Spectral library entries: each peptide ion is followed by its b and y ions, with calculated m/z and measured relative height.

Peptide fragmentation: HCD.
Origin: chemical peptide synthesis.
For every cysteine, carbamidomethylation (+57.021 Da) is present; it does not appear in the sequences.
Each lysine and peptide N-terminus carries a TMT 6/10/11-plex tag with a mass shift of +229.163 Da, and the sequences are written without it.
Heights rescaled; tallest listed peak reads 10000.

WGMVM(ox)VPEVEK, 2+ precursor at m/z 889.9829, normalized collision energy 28
830.482=10000 y5; 376.276=3999 y1; 416.250=3601 b1; 703.380=3401 b4;
949.484=3401 b6; 604.311=2600 b3; 850.415=2400 b5; 505.318=1600 y2;
929.551=1600 y6; 473.271=1200 b2; 604.387=1200 y3; 1076.586=1000 y7;
1363.716=800 y10; 1403.690=400 b10; 733.429=200 y4; 1274.647=200 b9

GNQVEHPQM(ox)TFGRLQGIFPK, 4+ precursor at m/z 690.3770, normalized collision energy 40
757.404=10000 b5; 473.328=6201 y2; 529.293=5098 b3; 628.362=3999 b4;
696.422=2900 y10(2+); 894.463=2700 b6; 376.276=2000 y1; 620.397=2000 y3;
746.945=1801 y11(2+); 447.735=1700 b6(2+); 401.235=1000 b2; 237.168=900 y2(2+);
790.502=800 y5; 560.291=500 b8(2+); 820.463=500 y12(2+); 622.887=400 y9(2+);
884.492=400 y13(2+); 287.192=300 b1; 496.262=300 b7(2+); 918.561=300 y6;
933.019=300 y14(2+); 1031.645=300 y7; 733.481=200 y4; 310.702=100 y3(2+);
594.377=100 y8(2+)

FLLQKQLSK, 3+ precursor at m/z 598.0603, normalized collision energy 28
651.929=10000 y7(2+); 708.471=9800 y8(2+); 608.895=8501 b6(2+); 595.387=7798 y6(2+);
665.437=7598 b7(2+); 544.865=6899 b5(2+); 463.308=5898 y2; 531.358=5601 y5(2+);
490.323=5000 b2; 576.392=4900 y3; 377.239=4800 b1; 603.407=4099 b3;
704.450=3799 y4; 376.276=2300 y1